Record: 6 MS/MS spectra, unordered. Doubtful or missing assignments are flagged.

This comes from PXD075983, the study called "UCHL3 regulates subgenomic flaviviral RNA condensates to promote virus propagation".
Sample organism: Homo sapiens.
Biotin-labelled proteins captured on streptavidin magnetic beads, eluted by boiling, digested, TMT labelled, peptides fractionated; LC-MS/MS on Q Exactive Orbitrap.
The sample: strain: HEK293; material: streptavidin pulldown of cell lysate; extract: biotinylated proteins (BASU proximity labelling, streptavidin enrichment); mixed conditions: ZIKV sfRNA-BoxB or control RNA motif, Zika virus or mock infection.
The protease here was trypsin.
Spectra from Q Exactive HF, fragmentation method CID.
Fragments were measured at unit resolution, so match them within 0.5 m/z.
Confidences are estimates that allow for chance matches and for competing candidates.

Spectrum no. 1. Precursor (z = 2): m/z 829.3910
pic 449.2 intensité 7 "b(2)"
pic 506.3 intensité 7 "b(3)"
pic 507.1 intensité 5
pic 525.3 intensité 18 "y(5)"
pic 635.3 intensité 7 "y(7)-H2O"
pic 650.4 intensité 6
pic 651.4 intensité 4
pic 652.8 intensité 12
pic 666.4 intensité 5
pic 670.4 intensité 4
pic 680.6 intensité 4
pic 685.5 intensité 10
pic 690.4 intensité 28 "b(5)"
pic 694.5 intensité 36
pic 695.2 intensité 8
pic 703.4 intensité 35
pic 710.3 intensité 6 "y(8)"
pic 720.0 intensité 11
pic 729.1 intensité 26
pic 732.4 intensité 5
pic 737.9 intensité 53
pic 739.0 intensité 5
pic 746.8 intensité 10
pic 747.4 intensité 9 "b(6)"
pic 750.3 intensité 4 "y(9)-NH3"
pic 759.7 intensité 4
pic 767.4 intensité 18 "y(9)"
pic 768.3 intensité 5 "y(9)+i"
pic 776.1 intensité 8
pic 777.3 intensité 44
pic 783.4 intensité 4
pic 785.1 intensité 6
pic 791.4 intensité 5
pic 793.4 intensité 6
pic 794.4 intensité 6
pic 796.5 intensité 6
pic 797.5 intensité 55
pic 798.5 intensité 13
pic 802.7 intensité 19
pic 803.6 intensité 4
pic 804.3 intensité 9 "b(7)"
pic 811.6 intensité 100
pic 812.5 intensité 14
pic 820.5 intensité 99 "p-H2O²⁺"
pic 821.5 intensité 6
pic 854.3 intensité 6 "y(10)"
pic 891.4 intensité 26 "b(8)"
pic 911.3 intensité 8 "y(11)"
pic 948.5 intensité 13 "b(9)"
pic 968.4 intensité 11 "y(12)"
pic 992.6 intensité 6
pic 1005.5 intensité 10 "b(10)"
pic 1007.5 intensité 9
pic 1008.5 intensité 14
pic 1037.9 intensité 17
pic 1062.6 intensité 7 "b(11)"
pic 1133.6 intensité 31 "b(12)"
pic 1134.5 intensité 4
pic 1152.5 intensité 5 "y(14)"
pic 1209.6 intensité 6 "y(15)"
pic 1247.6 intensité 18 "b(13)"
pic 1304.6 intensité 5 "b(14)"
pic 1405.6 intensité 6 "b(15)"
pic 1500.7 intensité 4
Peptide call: [+304.2071]-GSGPSGGSGGGANGTSF [0.99]
Mods: a TMTpro tag on the N-terminus
Species: Homo sapiens
Termini: one end was not made by the enzyme

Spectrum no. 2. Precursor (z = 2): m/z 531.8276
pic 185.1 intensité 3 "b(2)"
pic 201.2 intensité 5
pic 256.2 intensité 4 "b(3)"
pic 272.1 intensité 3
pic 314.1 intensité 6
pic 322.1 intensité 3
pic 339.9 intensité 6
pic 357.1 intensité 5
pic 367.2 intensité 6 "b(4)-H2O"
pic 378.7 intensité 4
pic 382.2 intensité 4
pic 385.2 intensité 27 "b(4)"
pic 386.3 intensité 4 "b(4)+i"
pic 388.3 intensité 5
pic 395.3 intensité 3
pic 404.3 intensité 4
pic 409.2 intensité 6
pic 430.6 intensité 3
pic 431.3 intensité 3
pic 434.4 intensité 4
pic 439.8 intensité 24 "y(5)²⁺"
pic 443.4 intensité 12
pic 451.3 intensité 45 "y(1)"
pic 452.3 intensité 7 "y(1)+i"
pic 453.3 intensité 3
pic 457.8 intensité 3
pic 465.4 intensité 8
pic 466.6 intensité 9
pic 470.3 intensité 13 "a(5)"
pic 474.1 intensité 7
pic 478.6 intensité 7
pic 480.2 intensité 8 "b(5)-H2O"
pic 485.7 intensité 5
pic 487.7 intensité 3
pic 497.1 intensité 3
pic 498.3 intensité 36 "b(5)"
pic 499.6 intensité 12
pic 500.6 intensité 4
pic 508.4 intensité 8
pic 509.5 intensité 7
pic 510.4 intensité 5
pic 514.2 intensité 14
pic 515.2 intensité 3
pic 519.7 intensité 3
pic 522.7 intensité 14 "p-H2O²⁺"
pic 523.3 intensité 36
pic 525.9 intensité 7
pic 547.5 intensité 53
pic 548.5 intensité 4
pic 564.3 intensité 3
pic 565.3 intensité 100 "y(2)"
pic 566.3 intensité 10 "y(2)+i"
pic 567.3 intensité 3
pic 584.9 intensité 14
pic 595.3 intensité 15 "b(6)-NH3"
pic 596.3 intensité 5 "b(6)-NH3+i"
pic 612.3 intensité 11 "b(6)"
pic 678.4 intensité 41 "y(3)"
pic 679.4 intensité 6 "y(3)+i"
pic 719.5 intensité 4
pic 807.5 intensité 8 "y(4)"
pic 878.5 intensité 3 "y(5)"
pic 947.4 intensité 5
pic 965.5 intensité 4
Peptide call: LAAELNK[+304.2071] [0.98]
Mods: a TMTpro tag on K7

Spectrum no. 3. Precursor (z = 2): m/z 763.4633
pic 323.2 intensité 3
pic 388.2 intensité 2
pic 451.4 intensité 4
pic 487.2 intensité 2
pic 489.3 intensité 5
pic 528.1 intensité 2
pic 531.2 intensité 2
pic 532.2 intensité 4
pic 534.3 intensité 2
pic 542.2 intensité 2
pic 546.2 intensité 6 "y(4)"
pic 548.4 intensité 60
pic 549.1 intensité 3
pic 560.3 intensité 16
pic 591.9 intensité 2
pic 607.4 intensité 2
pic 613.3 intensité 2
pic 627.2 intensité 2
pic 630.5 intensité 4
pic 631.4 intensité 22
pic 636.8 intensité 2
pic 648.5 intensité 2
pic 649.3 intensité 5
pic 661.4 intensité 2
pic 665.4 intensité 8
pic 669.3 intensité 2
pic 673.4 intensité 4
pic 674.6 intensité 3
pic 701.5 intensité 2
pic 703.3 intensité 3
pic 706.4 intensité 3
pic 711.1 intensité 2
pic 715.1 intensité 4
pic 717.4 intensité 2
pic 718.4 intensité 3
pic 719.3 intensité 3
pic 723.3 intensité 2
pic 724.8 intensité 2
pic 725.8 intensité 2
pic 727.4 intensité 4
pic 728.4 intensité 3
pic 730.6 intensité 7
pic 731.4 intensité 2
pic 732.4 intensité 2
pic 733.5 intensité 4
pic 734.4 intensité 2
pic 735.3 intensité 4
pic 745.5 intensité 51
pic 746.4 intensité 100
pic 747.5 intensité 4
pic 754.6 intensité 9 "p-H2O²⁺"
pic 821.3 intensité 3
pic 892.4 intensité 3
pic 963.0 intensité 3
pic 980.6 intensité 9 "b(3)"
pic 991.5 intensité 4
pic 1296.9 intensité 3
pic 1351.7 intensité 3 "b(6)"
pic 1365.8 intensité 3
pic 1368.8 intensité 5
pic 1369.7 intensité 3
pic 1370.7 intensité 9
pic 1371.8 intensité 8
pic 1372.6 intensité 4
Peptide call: K[+304.2071]K[+304.2071]DELER [0.35]

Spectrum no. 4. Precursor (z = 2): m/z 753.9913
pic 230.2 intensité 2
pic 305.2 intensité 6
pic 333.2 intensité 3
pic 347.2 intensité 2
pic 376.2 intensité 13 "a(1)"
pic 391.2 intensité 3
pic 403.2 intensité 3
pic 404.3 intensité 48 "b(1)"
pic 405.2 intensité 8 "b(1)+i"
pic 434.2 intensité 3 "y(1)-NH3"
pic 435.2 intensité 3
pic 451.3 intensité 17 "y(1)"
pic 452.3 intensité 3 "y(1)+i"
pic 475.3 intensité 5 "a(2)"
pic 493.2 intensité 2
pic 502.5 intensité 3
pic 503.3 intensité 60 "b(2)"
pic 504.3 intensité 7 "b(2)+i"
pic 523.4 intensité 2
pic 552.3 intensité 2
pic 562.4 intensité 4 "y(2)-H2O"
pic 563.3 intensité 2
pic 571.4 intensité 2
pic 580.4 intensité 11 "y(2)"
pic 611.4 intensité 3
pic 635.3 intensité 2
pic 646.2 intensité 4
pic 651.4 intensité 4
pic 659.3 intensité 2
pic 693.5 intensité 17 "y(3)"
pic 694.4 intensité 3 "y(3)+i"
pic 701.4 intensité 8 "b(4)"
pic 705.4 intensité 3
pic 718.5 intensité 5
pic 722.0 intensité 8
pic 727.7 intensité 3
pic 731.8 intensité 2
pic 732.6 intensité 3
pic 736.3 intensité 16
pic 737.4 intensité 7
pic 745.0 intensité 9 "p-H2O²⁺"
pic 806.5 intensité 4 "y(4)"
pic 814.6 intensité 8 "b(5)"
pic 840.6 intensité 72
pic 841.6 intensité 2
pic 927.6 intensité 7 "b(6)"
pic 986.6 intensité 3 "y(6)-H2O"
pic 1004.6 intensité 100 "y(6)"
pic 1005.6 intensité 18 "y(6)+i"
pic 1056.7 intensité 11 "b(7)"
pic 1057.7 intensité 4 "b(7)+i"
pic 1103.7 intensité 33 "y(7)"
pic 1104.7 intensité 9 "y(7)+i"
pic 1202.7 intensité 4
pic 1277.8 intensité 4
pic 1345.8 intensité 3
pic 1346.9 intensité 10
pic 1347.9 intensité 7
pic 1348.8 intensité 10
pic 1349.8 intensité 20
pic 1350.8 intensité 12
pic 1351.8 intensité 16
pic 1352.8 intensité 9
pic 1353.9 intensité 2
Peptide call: [+304.2071]-VVPTILEK[+304.2071] [0.99]
Mods: a TMTpro tag on the N-terminus and a TMTpro tag on K8
Species: Homo sapiens
Termini: one end was not made by the enzyme

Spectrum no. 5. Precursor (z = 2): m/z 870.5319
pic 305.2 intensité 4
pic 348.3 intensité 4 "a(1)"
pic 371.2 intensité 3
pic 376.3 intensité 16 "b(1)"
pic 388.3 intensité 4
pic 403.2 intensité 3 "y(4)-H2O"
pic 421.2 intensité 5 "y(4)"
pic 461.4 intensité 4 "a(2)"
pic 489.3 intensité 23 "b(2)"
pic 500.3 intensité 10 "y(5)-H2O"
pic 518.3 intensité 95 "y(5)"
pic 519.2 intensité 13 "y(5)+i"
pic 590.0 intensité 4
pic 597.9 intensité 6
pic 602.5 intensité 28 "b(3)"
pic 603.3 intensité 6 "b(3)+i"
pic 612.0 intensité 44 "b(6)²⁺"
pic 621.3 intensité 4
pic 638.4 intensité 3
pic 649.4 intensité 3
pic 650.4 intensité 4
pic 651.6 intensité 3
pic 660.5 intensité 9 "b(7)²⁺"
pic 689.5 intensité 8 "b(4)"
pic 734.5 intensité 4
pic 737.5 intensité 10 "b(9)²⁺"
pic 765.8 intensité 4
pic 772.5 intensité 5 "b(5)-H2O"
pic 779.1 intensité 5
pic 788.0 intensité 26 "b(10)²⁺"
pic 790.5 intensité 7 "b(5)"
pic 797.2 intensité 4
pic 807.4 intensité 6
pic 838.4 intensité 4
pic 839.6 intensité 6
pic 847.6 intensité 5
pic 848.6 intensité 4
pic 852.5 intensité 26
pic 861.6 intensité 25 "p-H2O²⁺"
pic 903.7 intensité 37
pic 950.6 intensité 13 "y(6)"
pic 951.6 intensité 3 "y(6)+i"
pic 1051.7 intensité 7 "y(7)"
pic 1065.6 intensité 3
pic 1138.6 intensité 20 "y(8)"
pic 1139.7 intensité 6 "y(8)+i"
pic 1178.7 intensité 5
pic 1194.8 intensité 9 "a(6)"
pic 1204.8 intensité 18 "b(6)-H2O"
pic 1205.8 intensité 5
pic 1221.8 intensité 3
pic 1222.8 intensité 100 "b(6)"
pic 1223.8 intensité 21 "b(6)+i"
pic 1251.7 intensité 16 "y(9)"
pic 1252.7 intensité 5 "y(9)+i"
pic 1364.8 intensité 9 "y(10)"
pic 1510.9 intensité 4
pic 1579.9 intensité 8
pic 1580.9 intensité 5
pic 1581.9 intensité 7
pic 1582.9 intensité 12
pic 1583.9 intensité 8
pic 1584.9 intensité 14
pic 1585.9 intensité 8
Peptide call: [+304.2071]-AILSTK[+304.2071]PPGTF [0.99]
Mods: a TMTpro tag on the N-terminus and a TMTpro tag on K6
Species: Homo sapiens
Termini: one end was not made by the enzyme

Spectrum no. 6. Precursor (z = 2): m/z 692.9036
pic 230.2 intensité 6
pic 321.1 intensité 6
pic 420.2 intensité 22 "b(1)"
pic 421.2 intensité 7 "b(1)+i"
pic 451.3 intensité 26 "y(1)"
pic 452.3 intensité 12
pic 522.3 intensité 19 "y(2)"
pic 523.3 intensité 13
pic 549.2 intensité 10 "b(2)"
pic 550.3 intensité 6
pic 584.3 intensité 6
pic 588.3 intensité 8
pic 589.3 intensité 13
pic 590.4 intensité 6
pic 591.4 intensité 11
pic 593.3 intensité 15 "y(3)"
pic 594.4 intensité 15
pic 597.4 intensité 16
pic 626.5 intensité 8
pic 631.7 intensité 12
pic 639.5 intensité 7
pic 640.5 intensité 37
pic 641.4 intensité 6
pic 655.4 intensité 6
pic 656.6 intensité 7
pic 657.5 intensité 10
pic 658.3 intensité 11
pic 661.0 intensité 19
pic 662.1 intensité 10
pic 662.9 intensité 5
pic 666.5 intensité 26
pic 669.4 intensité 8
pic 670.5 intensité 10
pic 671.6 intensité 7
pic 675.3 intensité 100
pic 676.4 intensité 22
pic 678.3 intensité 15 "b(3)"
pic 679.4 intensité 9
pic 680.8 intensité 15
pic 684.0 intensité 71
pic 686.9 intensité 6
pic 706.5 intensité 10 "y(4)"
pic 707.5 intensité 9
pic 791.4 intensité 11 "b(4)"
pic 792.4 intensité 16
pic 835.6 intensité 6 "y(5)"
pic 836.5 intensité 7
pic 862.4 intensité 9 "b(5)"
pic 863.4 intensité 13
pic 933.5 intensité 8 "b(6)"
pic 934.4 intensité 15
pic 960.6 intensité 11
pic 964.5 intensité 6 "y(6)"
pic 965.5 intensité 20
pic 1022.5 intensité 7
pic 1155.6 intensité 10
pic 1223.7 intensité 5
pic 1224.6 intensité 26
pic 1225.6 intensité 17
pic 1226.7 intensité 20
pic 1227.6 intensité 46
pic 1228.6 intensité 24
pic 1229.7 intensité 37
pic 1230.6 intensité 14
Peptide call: [+304.2071]-DEEIAAK[+304.2071] isolated at M+1 [0.99]
Mods: a TMTpro tag on the N-terminus and a TMTpro tag on K7
Species: Homo sapiens